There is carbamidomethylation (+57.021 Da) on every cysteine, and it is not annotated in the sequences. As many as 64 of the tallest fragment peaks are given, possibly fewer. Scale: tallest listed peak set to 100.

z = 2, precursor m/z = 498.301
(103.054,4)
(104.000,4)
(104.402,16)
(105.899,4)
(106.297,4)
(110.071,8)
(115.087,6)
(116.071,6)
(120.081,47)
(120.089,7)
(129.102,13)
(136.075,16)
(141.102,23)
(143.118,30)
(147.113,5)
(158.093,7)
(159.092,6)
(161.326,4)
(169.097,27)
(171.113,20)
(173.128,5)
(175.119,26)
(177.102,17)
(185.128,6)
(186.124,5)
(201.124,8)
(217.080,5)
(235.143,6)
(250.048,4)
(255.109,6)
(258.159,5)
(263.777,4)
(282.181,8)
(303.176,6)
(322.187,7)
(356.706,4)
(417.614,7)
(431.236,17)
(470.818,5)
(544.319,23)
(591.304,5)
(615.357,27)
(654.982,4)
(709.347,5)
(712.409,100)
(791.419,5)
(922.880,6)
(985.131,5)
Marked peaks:
mz,ion
141.102,PA-CO internal
143.118,a2
158.093,y1-NH3
169.097,PA internal
171.113,b2
175.119,y1
185.128,AL internal
282.181,IPA internal
303.176,y3
356.706,y7++
431.236,y4
544.319,y5
615.357,y6
712.409,y7
Top hit: GLIPALQAGR
Assignment confidence: confident, 99%
PTMs: none | Formula: C44H78N14O12 | Explained intensity: 55% | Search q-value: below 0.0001 | Organism: Bordetella bronchiseptica | Observed mass: 994.587 Da | Residues whose order the peaks leave open: G1-L2, A8-G9

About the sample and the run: Sampled organism(s): Bordetella bronchiseptica. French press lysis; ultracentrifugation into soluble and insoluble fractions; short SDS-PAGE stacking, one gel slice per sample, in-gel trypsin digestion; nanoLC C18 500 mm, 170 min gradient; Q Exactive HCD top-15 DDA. Experimental condition: material: cells; medium: Stainer-Scholte medium. Cleaved with trypsin. Source instrument: Q Exactive.